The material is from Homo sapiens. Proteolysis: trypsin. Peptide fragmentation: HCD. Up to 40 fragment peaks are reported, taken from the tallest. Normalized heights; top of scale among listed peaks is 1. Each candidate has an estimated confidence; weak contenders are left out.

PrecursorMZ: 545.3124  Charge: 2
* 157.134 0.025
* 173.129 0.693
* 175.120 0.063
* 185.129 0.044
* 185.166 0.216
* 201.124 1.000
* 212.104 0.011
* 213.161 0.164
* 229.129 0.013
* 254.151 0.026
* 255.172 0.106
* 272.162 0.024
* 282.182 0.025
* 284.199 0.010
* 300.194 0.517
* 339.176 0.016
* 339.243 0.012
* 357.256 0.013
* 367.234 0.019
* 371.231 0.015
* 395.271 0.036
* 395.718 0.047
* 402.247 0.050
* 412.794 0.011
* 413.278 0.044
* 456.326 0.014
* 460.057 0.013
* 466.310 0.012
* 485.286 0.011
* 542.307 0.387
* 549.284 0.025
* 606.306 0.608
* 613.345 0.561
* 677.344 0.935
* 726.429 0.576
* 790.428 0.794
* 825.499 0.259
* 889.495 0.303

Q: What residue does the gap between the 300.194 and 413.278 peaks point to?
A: The residue matching the gap of 113.084 is leucine or isoleucine (L/I), residue mass 113.084.

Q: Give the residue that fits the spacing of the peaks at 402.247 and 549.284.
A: The observed gap, 147.037, agrees with the residue mass of methionine (M) with oxidation, 147.035.

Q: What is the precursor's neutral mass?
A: 1088.610 Da, from (m/z − 1.00728) × 2.

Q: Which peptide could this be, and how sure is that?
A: SLVLAGM(ox)NLR, probability 99%

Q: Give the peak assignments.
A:
175.120  y(1)
402.247  y(3)
549.284  y(4)
606.306  y(5)
677.344  y(6)
339.176  y(6)++
790.428  y(7)
395.718  y(7)++
889.495  y(8)
201.124  b(2)
300.194  b(3)
413.278  b(4)
485.286  y(4)-CH4SO
542.307  y(5)-CH4SO
613.345  y(6)-CH4SO
726.429  y(7)-CH4SO
825.499  y(8)-CH4SO
282.182  b(3)-H2O
395.271  b(4)-H2O
466.310  b(5)-H2O
173.129  a(2)
157.134  internal LA-CO
185.129  internal LA
185.166  internal LV-CO
213.161  internal LV
284.199  internal VLA

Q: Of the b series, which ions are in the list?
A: b2, b3 and b4.